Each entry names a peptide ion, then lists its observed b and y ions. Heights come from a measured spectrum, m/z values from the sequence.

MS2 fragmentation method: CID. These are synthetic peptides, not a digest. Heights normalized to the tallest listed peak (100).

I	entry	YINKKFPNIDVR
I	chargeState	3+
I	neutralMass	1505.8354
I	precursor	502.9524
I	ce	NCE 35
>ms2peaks
175.12;4 (y1)
251.65;1 (y4(2+))
274.19;100 (y2)
277.15;13 (b2)
357.20;37 (y6(2+))
389.21;20 (y3)
397.73;18 (b6(2+))
430.73;4 (y7(2+))
446.26;7 (b7(2+))
494.78;12 (y8(2+))
519.29;7 (b4)
558.83;3 (y9(2+))
559.82;14 (b9(2+))
616.34;84 (y5)
617.33;84 (b10(2+))
647.39;5 (b5)
666.87;2 (b11(2+))
672.39;9 (y11(2+))
713.39;41 (y6)
794.46;19 (b6)
860.46;1 (y7)
END

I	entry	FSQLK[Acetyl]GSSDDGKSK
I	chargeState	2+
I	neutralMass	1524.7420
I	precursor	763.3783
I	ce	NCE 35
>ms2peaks
234.14;4 (y2)
362.24;1 (y3)
363.17;6 (b3)
395.71;4 (b7(2+))
412.19;2 (y8(2+))
419.26;17 (y4)
476.25;10 (b4)
525.76;2 (y10(2+))
534.29;18 (y5)
582.76;3 (b11(2+))
646.36;35 (b5)
646.81;7 (b12(2+))
649.32;5 (y6)
690.33;15 (b13(2+))
703.38;5 (b6)
736.35;14 (y7)
790.41;3 (b7)
823.38;14 (y8)
877.44;2 (b8)
880.40;100 (y9)
992.47;10 (b9)
1050.51;49 (y10)
1107.50;12 (b10)
1163.59;22 (y11)
1164.52;6 (b11)
1291.65;1 (y12)
1292.61;7 (b12)
1378.68;1 (y13)
1379.64;4 (b13)
END

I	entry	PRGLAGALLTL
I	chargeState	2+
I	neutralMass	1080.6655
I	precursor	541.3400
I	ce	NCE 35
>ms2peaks
233.15;32 (y2)
254.16;2 (b2)
346.23;5 (y3)
368.73;13 (b8(2+))
424.27;3 (b4)
425.27;32 (b9(2+))
459.32;3 (y4)
475.79;100 (b10(2+))
492.81;2 (y10(2+))
495.30;7 (b5)
530.35;1 (y5)
587.38;3 (y6)
623.36;12 (b7)
736.45;35 (b8)
849.53;62 (b9)
950.58;4 (b10)
END

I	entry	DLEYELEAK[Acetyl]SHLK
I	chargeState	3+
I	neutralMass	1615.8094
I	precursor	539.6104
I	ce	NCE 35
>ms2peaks
229.12;10 (b2)
358.16;4 (b3)
484.29;2 (y4)
521.22;2 (b4)
548.80;3 (y9(2+))
630.34;50 (y10(2+))
694.86;100 (y11(2+))
END

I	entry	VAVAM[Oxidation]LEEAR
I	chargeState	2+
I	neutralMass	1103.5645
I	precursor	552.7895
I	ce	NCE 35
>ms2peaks
171.11;15 (b2)
175.12;5 (y1)
246.16;21 (y2)
270.18;19 (b3)
341.22;9 (b4)
375.20;30 (y3)
382.68;11 (y6(2+))
418.20;11 (y7(2+))
467.74;87 (y8(2+))
488.25;13 (b5)
503.26;15 (y9(2+))
504.24;56 (y4)
601.34;18 (b6)
617.33;46 (y5)
730.38;15 (b7)
764.36;53 (y6)
835.40;100 (y7)
859.42;15 (b8)
930.46;8 (b9)
934.47;45 (y8)
1005.50;5 (y9)
END

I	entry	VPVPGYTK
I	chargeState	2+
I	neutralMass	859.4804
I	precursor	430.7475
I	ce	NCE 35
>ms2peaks
197.13;22 (b2)
283.15;2 (y5(2+))
296.20;14 (b3)
332.69;7 (y6(2+))
381.21;100 (y7(2+))
468.25;1 (y4)
565.30;58 (y5)
664.37;24 (y6)
714.38;1 (b7)
761.42;13 (y7)
END

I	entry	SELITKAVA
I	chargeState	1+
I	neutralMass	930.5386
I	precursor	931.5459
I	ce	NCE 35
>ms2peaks
330.17;5 (b3)
388.26;4 (y4)
443.25;7 (b4)
489.30;5 (y5)
544.30;11 (b5)
602.39;2 (y6)
672.39;10 (b6)
715.47;5 (y7)
743.43;50 (b7)
842.50;100 (b8)
END

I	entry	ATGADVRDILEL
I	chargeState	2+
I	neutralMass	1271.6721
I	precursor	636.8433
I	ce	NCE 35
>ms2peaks
261.14;7 (y2)
301.15;1 (b4)
374.23;6 (y3)
416.18;4 (b5)
450.23;3 (b9(2+))
487.31;1 (y4)
506.77;9 (b10(2+))
515.25;9 (b6)
522.29;2 (y9(2+))
550.80;6 (y10(2+))
571.30;100 (b11(2+))
601.32;7 (y11(2+))
602.34;5 (y5)
671.35;5 (b7)
758.44;8 (y6)
786.37;3 (b8)
857.51;6 (y7)
899.46;26 (b9)
972.54;6 (y8)
1012.54;50 (b10)
1043.57;2 (y9)
1100.59;6 (y10)
1141.58;6 (b11)
END

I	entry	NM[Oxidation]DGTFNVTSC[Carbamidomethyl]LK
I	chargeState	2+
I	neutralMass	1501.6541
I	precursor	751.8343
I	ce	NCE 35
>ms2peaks
260.20;7 (y2)
262.09;25 (b2)
377.11;15 (b3)
420.23;19 (y3)
434.13;9 (b4)
484.75;3 (y8(2+))
507.26;41 (y4)
535.18;21 (b5)
563.78;3 (y10(2+))
608.31;100 (y5)
621.30;4 (y11(2+))
682.25;19 (b6)
694.81;25 (y12(2+))
707.38;54 (y6)
796.29;7 (b7)
821.42;38 (y7)
895.36;16 (b8)
968.49;31 (y8)
996.41;10 (b9)
1069.53;12 (y9)
1083.44;3 (b10)
1126.56;19 (y10)
1241.58;38 (y11)
1243.47;53 (b11)
1356.56;7 (b12)
END

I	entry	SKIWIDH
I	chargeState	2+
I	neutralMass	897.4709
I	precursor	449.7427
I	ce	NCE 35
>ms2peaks
156.08;15 (y1)
216.13;47 (b2)
271.10;9 (y2)
329.22;24 (b3)
342.18;2 (y5(2+))
372.21;100 (b6(2+))
384.19;11 (y3)
406.23;25 (y6(2+))
515.30;9 (b4)
570.27;72 (y4)
628.38;7 (b5)
683.35;100 (y5)
743.41;12 (b6)
END

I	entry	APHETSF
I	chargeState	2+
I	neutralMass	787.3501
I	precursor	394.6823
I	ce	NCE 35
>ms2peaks
166.09;88 (y1)
169.10;2 (b2)
253.12;26 (y2)
306.16;6 (b3)
312.14;7 (b6(2+))
354.17;8 (y3)
359.16;7 (y6(2+))
435.20;7 (b4)
483.21;2 (y4)
536.25;25 (b5)
620.27;3 (y5)
623.28;100 (b6)
717.32;3 (y6)
END

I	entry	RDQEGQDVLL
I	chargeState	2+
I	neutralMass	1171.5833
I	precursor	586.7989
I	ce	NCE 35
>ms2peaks
245.19;14 (y2)
400.19;1 (b3)
415.18;2 (b7(2+))
459.28;2 (y4)
464.71;48 (b8(2+))
521.25;100 (b9(2+))
529.24;3 (b4)
644.36;1 (y6)
714.32;4 (b6)
829.34;3 (b7)
928.41;37 (b8)
1041.50;3 (b9)
END

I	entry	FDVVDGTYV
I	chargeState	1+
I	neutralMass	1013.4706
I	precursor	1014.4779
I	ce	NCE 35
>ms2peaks
362.17;4 (b3)
461.24;4 (b4)
554.25;11 (y5)
576.27;13 (b5)
633.29;4 (b6)
653.31;11 (y6)
734.34;40 (b7)
752.38;8 (y7)
897.40;100 (b8)
END